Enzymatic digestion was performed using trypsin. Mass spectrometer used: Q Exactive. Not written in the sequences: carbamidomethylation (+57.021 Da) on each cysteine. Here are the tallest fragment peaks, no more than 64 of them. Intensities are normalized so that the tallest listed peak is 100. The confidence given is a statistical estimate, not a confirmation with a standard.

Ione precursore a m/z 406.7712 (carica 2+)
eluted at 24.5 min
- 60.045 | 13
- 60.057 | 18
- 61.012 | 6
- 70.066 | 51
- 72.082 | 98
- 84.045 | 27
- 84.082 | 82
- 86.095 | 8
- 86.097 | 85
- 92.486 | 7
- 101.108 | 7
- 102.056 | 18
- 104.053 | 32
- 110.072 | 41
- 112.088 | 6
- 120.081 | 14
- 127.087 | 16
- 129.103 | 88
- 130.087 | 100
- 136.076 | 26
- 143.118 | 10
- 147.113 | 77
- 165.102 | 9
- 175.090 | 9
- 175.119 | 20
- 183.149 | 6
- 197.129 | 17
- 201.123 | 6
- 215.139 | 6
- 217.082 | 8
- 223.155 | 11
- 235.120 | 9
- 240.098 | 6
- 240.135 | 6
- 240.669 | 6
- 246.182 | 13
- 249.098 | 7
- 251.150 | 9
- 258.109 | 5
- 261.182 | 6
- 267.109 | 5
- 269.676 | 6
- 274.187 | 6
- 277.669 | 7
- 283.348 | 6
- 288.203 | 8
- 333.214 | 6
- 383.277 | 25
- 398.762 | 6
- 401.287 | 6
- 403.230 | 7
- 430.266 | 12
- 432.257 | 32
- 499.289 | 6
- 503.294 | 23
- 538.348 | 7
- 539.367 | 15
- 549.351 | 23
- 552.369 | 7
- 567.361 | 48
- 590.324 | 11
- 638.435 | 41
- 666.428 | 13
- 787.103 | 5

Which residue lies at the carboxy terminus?
Lysine, K.

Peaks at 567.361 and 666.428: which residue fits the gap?
Taking the difference yields 99.067, in agreement with valine (V), residue mass 99.068.

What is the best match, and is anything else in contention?
#1 IRLPSVK, probability 90%

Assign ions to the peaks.
147.113 is y1 +K | 246.182 is y2 +V | 333.214 is y3 +S | 430.266 is y4 +P | 383.277 is b3 +IRL | 240.669 is b4^2 +P | 567.361 is b5 +S | 666.428 is b6 +V | 129.103 is y1-H2O | 130.087 is y1-NH3 | 549.351 is b5-H2O | 539.367 is a5 | 638.435 is a6 | 60.045 is Imm-S | 70.066 is Imm-P | 72.082 is Imm-V | 84.082 is Imm-K-NH3 | 86.097 is Imm-L/I | 101.108 is Imm-K | 112.088 is Imm-R-NH3
Looks chimeric with: LKEQMSAGSLR (3+), giving 175.119 is y1 | 288.203 is y2 | 432.257 is y4 | 499.289 is b4 | 503.294 is y5 | 590.324 is y6